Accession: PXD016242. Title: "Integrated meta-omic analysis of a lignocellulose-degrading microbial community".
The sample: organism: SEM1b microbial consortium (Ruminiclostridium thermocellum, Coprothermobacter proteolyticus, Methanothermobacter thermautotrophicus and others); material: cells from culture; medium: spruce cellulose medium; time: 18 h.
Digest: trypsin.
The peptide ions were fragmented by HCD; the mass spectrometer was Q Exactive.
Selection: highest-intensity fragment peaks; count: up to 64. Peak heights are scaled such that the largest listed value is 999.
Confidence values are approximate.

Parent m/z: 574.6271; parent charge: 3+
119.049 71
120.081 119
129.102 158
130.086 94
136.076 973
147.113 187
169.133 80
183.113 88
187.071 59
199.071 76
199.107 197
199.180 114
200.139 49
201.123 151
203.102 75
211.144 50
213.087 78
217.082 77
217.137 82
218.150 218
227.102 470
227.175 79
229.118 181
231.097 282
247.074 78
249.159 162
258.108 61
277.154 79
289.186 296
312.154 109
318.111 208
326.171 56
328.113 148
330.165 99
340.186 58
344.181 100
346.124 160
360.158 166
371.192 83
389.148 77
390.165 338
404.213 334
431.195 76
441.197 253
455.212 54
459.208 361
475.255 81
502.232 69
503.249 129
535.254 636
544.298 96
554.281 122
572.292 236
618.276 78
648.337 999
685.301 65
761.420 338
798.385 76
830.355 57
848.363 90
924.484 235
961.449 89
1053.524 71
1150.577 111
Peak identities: 129.102 y1-H2O, 130.086 y1-NH3, 136.076 immonium Y, 147.113 y1, 187.071 DA internal, 199.071 DT-H2O internal, 199.107 PE-CO internal, 199.180 IL-CO internal, 200.139 y2-H2O, 201.123 a2, 203.102 TE-CO internal, 211.144 IP internal, 213.087 TE-H2O internal, 217.082 DT internal, 218.150 y2, 227.102 PE internal, 227.175 IL internal, 229.118 b2, 231.097 TE internal, 247.074 MD internal, 249.159 YI-CO internal, 258.108 DAA internal, 277.154 YI internal, 289.186 y3, 312.154 b3-H2O, 318.111 MDA internal, 326.171 TEI-H2O internal, 328.113 DTE-H2O internal, 330.165 b3, 340.186 EIP internal, 344.181 TEI internal, 346.124 DTE internal, 360.158 LMD internal, 389.148 MDAA internal, 390.165 PEY internal, 404.213 y4, 431.195 LMDA internal, 441.197 b4-H2O, 459.208 b4, 503.249 IPEY internal, 535.254 y5, 544.298 a5, 554.281 b5-H2O, 572.292 b5, 648.337 y6, 761.420 y7, 798.385 b7, 924.484 y8, 961.449 b8, 1053.524 y9, 1150.577 y10
Sequence: LDTEIPEYILMDAAK, 99%
PTMs: none
Calculated mass: 1720.8593 Da
Precursor mass error: +0.1 ppm
Order not fixed by the main ion series: L1-D2